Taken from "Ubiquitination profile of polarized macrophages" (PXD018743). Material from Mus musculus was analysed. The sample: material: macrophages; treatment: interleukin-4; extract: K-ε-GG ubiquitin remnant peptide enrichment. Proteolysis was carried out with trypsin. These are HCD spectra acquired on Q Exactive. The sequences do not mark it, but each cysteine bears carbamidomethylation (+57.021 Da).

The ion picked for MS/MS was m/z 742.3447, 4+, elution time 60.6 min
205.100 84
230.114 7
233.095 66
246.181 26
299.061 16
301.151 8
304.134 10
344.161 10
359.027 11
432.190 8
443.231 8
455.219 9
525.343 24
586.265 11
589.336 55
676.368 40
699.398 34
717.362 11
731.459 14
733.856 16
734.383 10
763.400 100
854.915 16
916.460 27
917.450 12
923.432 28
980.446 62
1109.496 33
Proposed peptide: TMAQTAIK[GG]AMHQAQTMEGCSSPM[Oxidation]VVK (probable, 90%)
Chemical formula: C120H204N36O41S5 | Precursor mass error: -3.1 ppm | Intensity explained: 85% | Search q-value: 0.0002 | Species: Mus musculus | Observed mass: 2965.350 Da | Order not fixed by the main ion series: T1-M2, T5-I7, K8-M16, P22-V24, V25-K26
What each peak is: {"a2+": 205.100, "int(QT)": 230.114, "b2+": 233.095, "y2+": 246.181, "int(AQT)": 301.151, "b3+": 304.134, "int(PM[Oxidation]V)": 344.161, "b4+": 432.190, "int(PM[Oxidation]VV)": 443.231, "b6-H2O+": 586.265, "y5+": 589.336, "y6+": 676.368, "y7-CH4SO+": 699.398, "b7+": 717.362, "y7+": 763.400, "b15-H2O++": 854.915, "y9-CH4SO+": 916.460, "y8+": 923.432, "y9+": 980.446, "y10+": 1109.496}